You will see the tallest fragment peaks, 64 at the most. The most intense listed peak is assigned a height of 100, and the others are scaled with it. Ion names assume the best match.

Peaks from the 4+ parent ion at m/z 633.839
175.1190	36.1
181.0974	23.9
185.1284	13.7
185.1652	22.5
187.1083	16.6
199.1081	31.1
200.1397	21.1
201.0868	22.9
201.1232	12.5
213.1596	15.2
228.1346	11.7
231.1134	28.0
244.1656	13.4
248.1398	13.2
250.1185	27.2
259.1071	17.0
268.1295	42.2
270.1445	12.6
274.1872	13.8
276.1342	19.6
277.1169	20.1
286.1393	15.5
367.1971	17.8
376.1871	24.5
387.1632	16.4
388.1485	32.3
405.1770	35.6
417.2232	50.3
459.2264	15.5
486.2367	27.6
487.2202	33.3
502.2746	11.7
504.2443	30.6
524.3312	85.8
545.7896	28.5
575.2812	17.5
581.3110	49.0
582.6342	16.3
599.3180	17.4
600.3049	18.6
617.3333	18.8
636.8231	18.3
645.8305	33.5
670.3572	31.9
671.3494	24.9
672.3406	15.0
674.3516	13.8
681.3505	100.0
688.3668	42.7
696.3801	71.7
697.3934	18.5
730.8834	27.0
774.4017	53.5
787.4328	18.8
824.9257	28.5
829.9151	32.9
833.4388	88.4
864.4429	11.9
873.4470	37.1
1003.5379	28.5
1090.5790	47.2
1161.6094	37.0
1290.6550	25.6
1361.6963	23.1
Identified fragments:
| m/z | ion |
|---|---|
| 175.12 | y1 |
| 274.19 | y2 |
| 524.33 | y4 |
| 696.38 | y6 |
| 833.44 | y7 |
| 417.22 | y7(2+) |
| 1003.54 | y9 |
| 502.27 | y9(2+) |
| 1090.58 | y10 |
| 545.79 | y10(2+) |
| 1161.61 | y11 |
| 581.31 | y11(2+) |
| 1290.66 | y12 |
| 645.83 | y12(2+) |
| 1361.70 | y13 |
| 681.35 | y13(2+) |
| 730.88 | y14(2+) |
| 774.40 | y15(2+) |
| 824.93 | y16(2+) |
| 873.45 | y17(2+) |
| 582.63 | y17(3+) |
| 276.13 | b2 |
| 405.18 | b3 |
| 504.24 | b4 |
| 617.33 | b5 |
| 688.37 | b6 |
| 787.43 | b7 |
| 636.82 | y12-H2O(2+) |
| 672.34 | y13-H2O(2+) |
| 864.44 | y17-H2O(2+) |
| 259.11 | b2-NH3 |
| 387.16 | b3-H2O |
| 388.15 | b3-NH3 |
| 486.24 | b4-H2O |
| 487.22 | b4-NH3 |
| 599.32 | b5-H2O |
| 600.30 | b5-NH3 |
| 670.36 | b6-H2O |
| 248.14 | a2 |
| 181.10 | int(PT-H2O) |
| 185.13 | int(IA) |
| 185.17 | int(VI-CO) |
| 187.11 | int(SV) |
| 199.11 | int(PT) |
| 201.09 | int(AE) |
| 213.16 | int(VI) |
| 268.13 | int(PTS-H2O) |
| 277.12 | int(FE) |
| 286.14 | int(PTS) |
| 376.19 | int(FEV) |
Sequence: QFEVIAVPTSVAEASGIHGDHLVR
How sure: 0.99
Molecular formula: C112H178N32O35; Intensity explained: 85%; Bond coverage: 19 of 23; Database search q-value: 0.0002; Organism: Caenorhabditis elegans; Neutral mass: 2531.327 Da

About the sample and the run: The study covers Caenorhabditis elegans and Homo sapiens. The proteins had been digested by trypsin. Fragmentation: HCD; instrument: Q Exactive HF.